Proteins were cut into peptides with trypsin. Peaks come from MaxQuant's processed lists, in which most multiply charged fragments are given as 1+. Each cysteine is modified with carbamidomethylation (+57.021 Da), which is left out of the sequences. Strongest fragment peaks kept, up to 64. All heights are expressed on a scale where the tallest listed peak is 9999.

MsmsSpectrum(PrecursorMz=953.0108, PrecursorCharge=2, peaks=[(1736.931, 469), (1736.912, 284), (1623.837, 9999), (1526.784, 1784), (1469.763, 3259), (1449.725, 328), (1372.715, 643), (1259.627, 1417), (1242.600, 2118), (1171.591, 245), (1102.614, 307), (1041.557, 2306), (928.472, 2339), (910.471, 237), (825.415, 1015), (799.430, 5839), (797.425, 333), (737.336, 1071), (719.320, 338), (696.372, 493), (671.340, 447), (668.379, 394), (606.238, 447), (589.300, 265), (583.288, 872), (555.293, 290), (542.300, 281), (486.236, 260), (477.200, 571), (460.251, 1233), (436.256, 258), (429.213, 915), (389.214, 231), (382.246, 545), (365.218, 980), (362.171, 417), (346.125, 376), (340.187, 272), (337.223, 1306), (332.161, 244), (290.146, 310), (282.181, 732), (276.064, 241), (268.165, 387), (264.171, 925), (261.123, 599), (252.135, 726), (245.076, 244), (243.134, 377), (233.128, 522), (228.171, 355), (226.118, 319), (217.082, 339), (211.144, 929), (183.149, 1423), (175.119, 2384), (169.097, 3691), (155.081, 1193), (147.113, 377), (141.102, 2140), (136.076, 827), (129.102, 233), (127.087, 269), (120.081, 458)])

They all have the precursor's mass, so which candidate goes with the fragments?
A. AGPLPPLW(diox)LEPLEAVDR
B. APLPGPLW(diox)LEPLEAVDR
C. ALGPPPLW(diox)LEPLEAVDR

B, which is APLPGPLW(diox)LEPLEAVDR. b and y ions with a match: 13 for A, 16 for B and 12 for C.

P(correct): 0.90
Assignments:
127.09,internal-PG-CO
141.10,a2
155.08,internal-PG
169.10,b2
175.12,y1
183.15,internal-PL-CO
211.14,internal-PL
243.13,internal-LE
252.14,internal-PGP
264.17,b3-H2O
268.17,internal-LPG
282.18,b3
290.15,y2
332.16,internal-LW(diox)
340.19,internal-LEP
365.22,internal-PLPG
389.21,y3
429.21,internal-PLW(diox)
436.26,b5
460.25,y4
486.24,internal-GPLW(diox)
542.30,internal-PLW(diox)L
583.29,internal-PGPLW(diox)
671.34,internal-PLW(diox)LE
696.37,internal-PGPLW(diox)L
799.43,y7
910.47,y8-H2O
928.47,y8
1041.56,y9
1242.60,y10-NH3
1259.63,y10
1372.72,y11
1469.76,y12
1526.78,y13
1623.84,y14
1736.93,y15